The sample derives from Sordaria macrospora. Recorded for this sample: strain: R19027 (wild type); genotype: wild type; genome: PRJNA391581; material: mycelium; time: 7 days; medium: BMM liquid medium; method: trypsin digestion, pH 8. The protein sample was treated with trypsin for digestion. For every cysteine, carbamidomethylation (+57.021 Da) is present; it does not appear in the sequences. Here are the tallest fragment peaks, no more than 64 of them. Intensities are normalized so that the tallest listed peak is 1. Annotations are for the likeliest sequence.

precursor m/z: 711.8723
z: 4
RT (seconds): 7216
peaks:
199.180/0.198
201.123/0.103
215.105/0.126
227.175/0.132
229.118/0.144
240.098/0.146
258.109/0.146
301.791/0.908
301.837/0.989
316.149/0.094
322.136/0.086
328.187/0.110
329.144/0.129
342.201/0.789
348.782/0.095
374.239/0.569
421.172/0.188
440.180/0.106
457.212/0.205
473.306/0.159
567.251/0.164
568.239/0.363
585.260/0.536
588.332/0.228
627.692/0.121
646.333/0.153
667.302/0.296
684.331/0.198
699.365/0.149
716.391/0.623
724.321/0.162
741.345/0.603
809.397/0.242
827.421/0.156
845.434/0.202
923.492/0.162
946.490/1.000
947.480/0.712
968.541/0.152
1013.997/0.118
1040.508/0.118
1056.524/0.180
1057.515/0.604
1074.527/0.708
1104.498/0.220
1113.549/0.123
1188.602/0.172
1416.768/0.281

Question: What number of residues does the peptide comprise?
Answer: 25 amino acid residues.

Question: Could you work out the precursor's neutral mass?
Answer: Computed: 2843.460 Da. Method: (m/z − 1.00728) × 4.

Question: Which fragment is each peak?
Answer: y8 946.490 | int. LLD 342.201 | y9 1074.527 | y6 716.391 | y9-NH3 1057.515 | b7 741.345 | y3 374.239 | b5 585.260 | b5-NH3 568.239 | b6-NH3 667.302 | y5 588.332 | b10 1104.498 | y7 845.434 | int. LL-CO 199.180 | b6 684.331 | int. GFTD 421.172 | y9-H2O 1056.524 | b5-H2O 567.251 | b7-NH3 724.321 | y4 473.306 | y7-H2O 827.421 | y6-NH3 699.365 | int. EQ 258.109 | int. EQ-H2O 240.098 | int. LD 229.118 | int. LL 227.175 | b3 329.144 | int. DVL 328.187 | b4-NH3 440.180 | int. LD-CO 201.123 | int. TDV 316.149

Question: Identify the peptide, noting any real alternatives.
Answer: QAEQQVGFTDVLLDLLQTEQDVNLK (prob. 99%)

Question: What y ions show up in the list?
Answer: y3, y4, y5, y6, y7, y8 and y9.

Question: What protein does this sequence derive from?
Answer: Importin N-terminal domain-containing protein (SMACR_05388, A0A8S8ZIZ8), residues 30 to 54.